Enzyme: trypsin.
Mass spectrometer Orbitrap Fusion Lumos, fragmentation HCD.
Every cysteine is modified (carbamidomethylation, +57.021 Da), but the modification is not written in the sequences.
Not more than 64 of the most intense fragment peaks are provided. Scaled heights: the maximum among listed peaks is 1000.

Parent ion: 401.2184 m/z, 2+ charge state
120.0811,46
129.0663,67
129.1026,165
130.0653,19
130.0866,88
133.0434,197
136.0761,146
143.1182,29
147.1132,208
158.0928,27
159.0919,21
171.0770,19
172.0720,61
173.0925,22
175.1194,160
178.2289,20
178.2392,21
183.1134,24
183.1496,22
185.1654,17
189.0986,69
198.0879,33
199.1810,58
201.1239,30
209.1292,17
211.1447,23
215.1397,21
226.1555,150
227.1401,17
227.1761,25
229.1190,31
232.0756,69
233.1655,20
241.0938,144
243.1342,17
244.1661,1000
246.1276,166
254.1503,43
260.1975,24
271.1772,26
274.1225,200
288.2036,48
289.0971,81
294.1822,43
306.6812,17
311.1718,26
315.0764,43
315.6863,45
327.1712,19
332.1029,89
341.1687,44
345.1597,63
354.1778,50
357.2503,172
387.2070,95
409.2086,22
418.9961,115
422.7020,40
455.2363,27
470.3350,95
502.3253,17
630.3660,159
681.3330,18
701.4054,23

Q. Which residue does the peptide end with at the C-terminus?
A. Lysine [K].

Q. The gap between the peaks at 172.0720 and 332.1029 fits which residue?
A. That is a gap of 160.0309, so it matches cysteine (C) with carbamidomethylation (residue mass 160.0306).

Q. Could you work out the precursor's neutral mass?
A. 800.422 Da = 2 × (m/z − 1.00728).

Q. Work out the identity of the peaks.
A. 147.1132 y1 +K | 244.1661 y2 +P | 357.2503 y3 +L | 470.3350 y4 +L | 630.3660 y5 +C | 315.6863 y5++ | 701.4054 y6 +A | 172.0720 b2 +(carb)-GA | 332.1029 b3 +C | 129.1026 y1-H2O | 130.0866 y1-NH3 | 226.1555 y2-H2O | 227.1401 y2-NH3 | 345.1597 int(ACL) | 387.2070 int(CLL) | 133.0434 Imm-C(cam)

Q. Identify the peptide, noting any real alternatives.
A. (carb)-GACLLPK
Certainty: probable, 85%
Runners-up: none found

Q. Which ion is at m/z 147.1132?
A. The peak at m/z 147.1132 is the ion y1, which here means the last residue (K), charge 1+.

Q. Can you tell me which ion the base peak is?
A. At m/z 244.1661: y2, corresponding to the last 2 residues (PK), charge 1+.